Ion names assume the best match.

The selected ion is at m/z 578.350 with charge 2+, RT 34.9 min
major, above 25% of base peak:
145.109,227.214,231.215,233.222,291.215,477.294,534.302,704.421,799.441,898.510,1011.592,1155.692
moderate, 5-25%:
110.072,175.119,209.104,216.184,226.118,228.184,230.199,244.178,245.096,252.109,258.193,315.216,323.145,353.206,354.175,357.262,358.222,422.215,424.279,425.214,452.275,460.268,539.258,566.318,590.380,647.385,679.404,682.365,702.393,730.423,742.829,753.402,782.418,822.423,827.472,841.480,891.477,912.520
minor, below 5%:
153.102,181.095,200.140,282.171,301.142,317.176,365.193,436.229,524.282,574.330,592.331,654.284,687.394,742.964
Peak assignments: immonium H at 110.072, tag ion at 145.109, a1 at 216.184, b1 at 244.178, y1 at 291.215, b2 at 315.216, internal AHN at 323.145, internal HNI at 365.193, a3 at 424.279, internal AHNI at 436.229, b3 at 452.275, y2-NH3 at 460.268, y2 at 477.294, b4 at 566.318, y3 at 590.380, b5 at 679.404, y4-NH3 at 687.394, y4 at 704.421, y5 at 841.480, y6 at 912.520, precursor at 1155.692
Sequence: [iTRAQ4plex]-VAHNIWK[iTRAQ4plex] [secure, 99%]
PTMs: an iTRAQ 4-plex tag on the N-terminus and an iTRAQ 4-plex tag on K7
Elemental formula: C49[13C]6H86N14[15N]2O11
Matched intensity: 40%
Bond coverage: 6 of 6
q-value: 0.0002
Precursor neutral mass: 1154.685 Da

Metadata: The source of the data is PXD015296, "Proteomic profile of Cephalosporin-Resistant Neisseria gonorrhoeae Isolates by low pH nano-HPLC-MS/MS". organism=Neisseria gonorrhoeae. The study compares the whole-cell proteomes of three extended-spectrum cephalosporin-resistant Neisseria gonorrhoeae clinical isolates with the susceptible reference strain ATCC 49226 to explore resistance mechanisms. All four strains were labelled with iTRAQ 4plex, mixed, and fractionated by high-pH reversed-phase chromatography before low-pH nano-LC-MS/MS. Conditions of this sample: material: cells; medium: GC agar; time: 20 h growth; extract: whole-cell lysate, tryptic peptides; itraq channels: reference strain ATCC 49226 (114) and three cephalosporin-resistant clinical isolates (115, 116, 117). Enzyme: trypsin. These spectra were measured on Q Exactive.